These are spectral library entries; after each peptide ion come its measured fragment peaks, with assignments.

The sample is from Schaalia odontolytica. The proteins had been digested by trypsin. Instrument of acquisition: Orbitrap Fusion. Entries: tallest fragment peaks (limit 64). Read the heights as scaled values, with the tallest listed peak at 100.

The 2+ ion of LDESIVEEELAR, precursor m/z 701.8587
171.1489 <5%>
175.1190 <5%> [y1]
183.1125 <6%>
199.1438 <4%>
201.0866 <3%>
201.1232 <6%> [a2]
210.1232 <3%>
228.1341 <5%>
229.1178 <13%> [b2]
245.0763 <3%> [int(DE)]
279.1332 <18%>
314.0980 <4%> [int(DES-18)]
328.1862 <3%>
332.1080 <4%> [int(DES)]
347.2018 <4%>
358.1602 <5%> [b3]
359.2407 <3%> [y3]
399.2705 <9%>
411.2243 <3%>
427.1813 <13%> [b4-18]
445.1925 <8%> [b4]
466.1936 <3%>
482.2225 <3%>
488.2819 <5%> [y4]
530.2820 <4%>
534.2543 <5%>
540.2654 <4%> [b5-18]
549.2614 <6%>
599.3141 <27%> [y5-18]
617.3243 <14%> [y5]
662.3452 <10%>
671.3683 <3%>
712.3966 <5%>
719.3570 <3%>
728.3588 <4%> [y6-18]
746.3674 <44%> [y6]
767.4409 <9%>
791.3901 <19%>
815.4426 <5%>
831.3839 <9%>
845.4354 <100%> [y7]
870.4706 <5%>
875.4633 <4%>
876.3977 <5%>
904.4765 <3%>
939.5256 <11%>
958.5193 <26%> [y8]
961.4614 <5%>
961.4935 <18%>
990.4858 <7%>
1045.5510 <35%> [y9]
1060.5127 <4%>
1076.5190 <32%>
1105.5140 <15%>
1130.5409 <8%>
1156.5851 <4%> [y10-18]
1162.5730 <3%>
1174.5947 <12%> [y10]
1175.5887 <47%>
1203.5563 <4%>
1204.5801 <4%>
1289.6213 <15%> [y11]
1383.7397 <3%>
1384.7045 <28%>
Est. probability: 0.99